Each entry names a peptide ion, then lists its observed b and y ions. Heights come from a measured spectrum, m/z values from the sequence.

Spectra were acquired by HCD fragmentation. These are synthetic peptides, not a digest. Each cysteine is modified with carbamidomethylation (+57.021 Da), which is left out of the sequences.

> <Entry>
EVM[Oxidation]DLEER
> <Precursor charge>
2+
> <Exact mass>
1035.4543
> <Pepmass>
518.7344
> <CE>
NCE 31
808.351/48 <y6>
661.315/100 <y5>
546.288/49 <y4>
454.213/6 <y7++>
433.204/68 <y3>
404.679/22 <y6++>
376.154/6 <b3>
304.162/43 <y2>
229.118/10 <b2>
175.119/21 <y1>

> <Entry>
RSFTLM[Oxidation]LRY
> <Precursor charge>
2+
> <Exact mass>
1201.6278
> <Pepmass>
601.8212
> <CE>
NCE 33
1046.534/30 <y8>
959.502/10 <y7>
865.460/20 <b7>
812.433/10 <y6>
752.376/50 <b6>
605.341/100 <b5>
511.284/70 <b8++>
492.257/40 <b4>
451.266/20 <y3>
391.209/10 <b3>
376.692/20 <b6++>
338.182/10 <y2>
244.140/10 <b2>
182.081/50 <y1>

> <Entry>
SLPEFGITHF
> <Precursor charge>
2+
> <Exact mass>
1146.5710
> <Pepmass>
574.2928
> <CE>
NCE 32
947.462/47 <y8>
850.409/33 <y7>
721.367/74 <y6>
574.287/41 <b5>
517.277/5 <y4>
474.235/100 <y8++>
427.219/2 <b4>
404.193/27 <y3>
303.145/36 <y2>
201.123/14 <b2>
166.086/27 <y1>

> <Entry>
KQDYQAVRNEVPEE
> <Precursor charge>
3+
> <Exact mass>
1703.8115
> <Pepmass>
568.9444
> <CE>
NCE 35
1331.670/1 <b11>
1232.602/5 <b10>
833.415/4 <b7>
779.386/3 <b13++>
734.347/1 <b6>
714.865/4 <b12++>
666.339/43 <b11++>
663.310/3 <b5>
616.805/100 <b10++>
585.791/2 <y10++>
552.283/11 <b9++>
535.251/4 <b4>
495.262/3 <b8++>
374.156/74 <y3>
372.188/9 <b3>
277.103/10 <y2>
257.161/4 <b2>
148.060/44 <y1>

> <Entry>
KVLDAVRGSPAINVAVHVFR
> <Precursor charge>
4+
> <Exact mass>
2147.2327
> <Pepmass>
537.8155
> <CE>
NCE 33
1094.632/12 <b11>
1054.616/2 <y9>
941.532/19 <y8>
904.500/8 <y17++>
827.489/19 <y7>
746.436/10 <b15++>
728.420/85 <y6>
710.917/15 <b14++>
674.053/29 <y19+++>
661.383/90 <b13++>
657.383/69 <y5>
641.030/48 <y18+++>
611.856/4 <y11++>
604.362/52 <b12++>
603.336/23 <y17+++>
576.669/4 <b17+++>
564.993/10 <y16+++>
558.315/100 <y4>
547.819/94 <b11++>
527.811/6 <y9++>
527.319/6 <b5>
512.301/4 <b10++>
474.281/4 <b14+++>
471.269/19 <y8++>
463.775/10 <b9++>
456.282/6 <b4>
441.258/2 <b13+++>
421.256/46 <y3>
414.248/19 <y7++>
403.243/6 <b12+++>
364.714/29 <y6++>
341.255/4 <b3>
329.195/27 <y5++>
322.187/25 <y2>
279.661/73 <y4++>
228.171/10 <b2>
175.119/65 <y1>

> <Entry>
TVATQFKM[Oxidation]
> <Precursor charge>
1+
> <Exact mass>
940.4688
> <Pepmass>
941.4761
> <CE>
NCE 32
776.430/12 <b7>
741.360/32 <y6>
670.323/25 <y5>
648.335/34 <b6>
569.275/21 <y4>
501.267/29 <b5>
441.217/90 <y3>
373.208/34 <b4>
294.148/100 <y2>
272.160/56 <b3>
201.123/55 <b2>
166.053/21 <y1>

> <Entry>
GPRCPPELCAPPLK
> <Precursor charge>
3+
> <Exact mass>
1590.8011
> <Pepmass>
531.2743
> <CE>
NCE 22
1024.550/4 <y9>
927.497/8 <y8>
907.445/12 <b8>
798.454/54 <y7>
794.361/33 <b7>
723.355/12 <b13++>
685.370/92 <y6>
569.760/38 <b10++>
561.305/8 <y10++>
534.242/46 <b9++>
525.340/38 <y5>
471.213/8 <b4>
454.302/58 <y4>
454.226/100 <b8++>
399.731/33 <y7++>
397.684/92 <b7++>
357.250/4 <y3>
343.189/25 <y6++>
333.163/29 <b6++>
284.637/33 <b5++>
147.113/8 <y1>

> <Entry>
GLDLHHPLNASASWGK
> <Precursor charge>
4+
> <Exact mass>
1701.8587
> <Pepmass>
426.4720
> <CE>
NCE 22
673.342/7 <b6>
657.333/7 <b13++>
635.315/9 <y6>
613.817/21 <b12++>
578.299/30 <b11++>
549.286/21 <y15+++>
548.283/61 <y5>
536.283/3 <b5>
534.783/100 <b10++>
511.592/11 <y14+++>
499.264/57 <b9++>
477.246/77 <y4>
390.214/34 <y3>
385.868/3 <b11+++>
286.140/3 <b3>
274.645/3 <y5++>
239.126/18 <y4++>
204.134/23 <y2>
171.113/7 <b2>
147.113/3 <y1>

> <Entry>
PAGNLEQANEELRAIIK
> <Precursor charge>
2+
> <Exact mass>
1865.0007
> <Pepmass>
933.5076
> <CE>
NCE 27
1697.918/4 <y15>
1606.818/21 <b15>
1526.854/7 <y13>
1422.697/6 <b13>
1413.770/36 <y12>
1284.727/29 <y11>
1266.596/4 <b12>
1156.668/36 <y10>
1153.512/6 <b11>
1085.631/23 <y9>
1024.469/10 <b10>
971.588/8 <y8>
884.981/24 <y16++>
860.455/75 <b16++>
849.463/40 <y15++>
842.546/16 <y7>
820.952/7 <y14++>
803.913/100 <b15++>
781.384/11 <b8>
747.371/65 <b14++>
713.503/14 <y6>
711.852/8 <b13++>
710.347/13 <b7>
600.419/10 <y5>
582.288/22 <b6>
453.246/22 <b5>
444.318/8 <y4>
373.281/7 <y3>
340.162/20 <b4>
260.197/25 <y2>
226.119/5 <b3>
169.097/6 <b2>
147.113/16 <y1>

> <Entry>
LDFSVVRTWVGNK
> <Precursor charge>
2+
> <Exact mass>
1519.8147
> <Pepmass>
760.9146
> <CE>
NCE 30
1374.716/20 <b12>
1292.711/7 <y11>
1260.674/28 <b11>
1203.652/33 <b10>
1145.643/22 <y10>
1104.584/20 <b9>
1058.611/10 <y9>
959.542/35 <y8>
860.474/8 <y7>
704.373/43 <y6>
646.859/100 <y11++>
603.325/7 <y5>
463.219/5 <b4>
417.246/12 <y4>
376.187/7 <b3>
318.177/52 <y3>
261.156/8 <y2>
229.118/17 <b2>
147.113/35 <y1>

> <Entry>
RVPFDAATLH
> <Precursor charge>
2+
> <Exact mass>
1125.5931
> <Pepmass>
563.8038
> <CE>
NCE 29
971.531/50 <b9>
970.499/1 <y9>
871.431/3 <y8>
858.447/20 <b8>
757.399/9 <b7>
686.362/5 <b6>
615.325/18 <b5>
512.283/9 <y5>
441.246/1 <y4>
436.219/1 <y8++>
429.727/4 <b8++>
379.203/3 <b7++>
370.208/5 <y3>
343.685/2 <b6++>
269.161/16 <y2>
256.177/4 <b2>
156.077/100 <y1>